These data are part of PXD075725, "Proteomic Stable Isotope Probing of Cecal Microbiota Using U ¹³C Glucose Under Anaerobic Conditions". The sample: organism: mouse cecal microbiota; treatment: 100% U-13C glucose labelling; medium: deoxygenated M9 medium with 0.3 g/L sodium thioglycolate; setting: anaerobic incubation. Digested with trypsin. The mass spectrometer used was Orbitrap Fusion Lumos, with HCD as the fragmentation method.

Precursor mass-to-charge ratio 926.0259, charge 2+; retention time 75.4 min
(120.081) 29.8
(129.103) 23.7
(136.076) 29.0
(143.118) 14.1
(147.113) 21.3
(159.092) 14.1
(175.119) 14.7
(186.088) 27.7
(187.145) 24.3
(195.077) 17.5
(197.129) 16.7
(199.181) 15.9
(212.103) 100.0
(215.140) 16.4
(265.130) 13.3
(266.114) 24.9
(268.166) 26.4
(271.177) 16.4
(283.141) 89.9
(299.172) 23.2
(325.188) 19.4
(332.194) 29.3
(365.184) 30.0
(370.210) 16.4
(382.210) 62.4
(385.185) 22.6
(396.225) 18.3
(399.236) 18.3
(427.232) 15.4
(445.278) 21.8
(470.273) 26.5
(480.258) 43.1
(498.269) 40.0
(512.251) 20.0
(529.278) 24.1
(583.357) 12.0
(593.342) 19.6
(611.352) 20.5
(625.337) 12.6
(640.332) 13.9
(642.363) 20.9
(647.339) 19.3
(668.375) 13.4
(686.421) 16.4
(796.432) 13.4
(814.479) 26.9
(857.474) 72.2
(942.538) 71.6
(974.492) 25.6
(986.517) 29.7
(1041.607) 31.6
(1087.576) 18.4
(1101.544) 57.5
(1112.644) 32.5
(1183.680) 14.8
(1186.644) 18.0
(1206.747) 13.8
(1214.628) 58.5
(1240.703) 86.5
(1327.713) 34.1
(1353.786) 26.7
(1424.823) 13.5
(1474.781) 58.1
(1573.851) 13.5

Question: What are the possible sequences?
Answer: GAGIGAAIGAAVGAGAGALIGQK 99%

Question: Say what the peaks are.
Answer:
m/z 147.113: y1 +K
m/z 332.194: y3 +GQ
m/z 445.278: y4 +I
m/z 686.421: y7 +GAL
m/z 814.479: y9 +GA
m/z 942.538: y11 +GA
m/z 1041.607: y12 +V
m/z 1112.644: y13 +A
m/z 1183.680: y14 +A
m/z 1240.703: y15 +G
m/z 1353.786: y16 +I
m/z 1424.823: y17 +A
m/z 186.088: b3 +GAG
m/z 299.172: b4 +I
m/z 427.232: b6 +GA
m/z 498.269: b7 +A
m/z 611.352: b8 +I
m/z 668.375: b9 +G
m/z 129.103: y1-18
m/z 480.258: b7-18
m/z 593.342: b8-18
m/z 271.177: a4
m/z 399.236: a6
m/z 470.273: a7
m/z 583.357: a8

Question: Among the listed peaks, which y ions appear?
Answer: y1, y3, y4, y7, y9, y11, y12, y13, y14, y15, y16 and y17.

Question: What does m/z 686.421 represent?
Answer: m/z 686.421: y7, the last 7 residues (GALIGQK), charge 1+.

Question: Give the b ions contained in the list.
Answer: b3, b4, b6, b7, b8 and b9.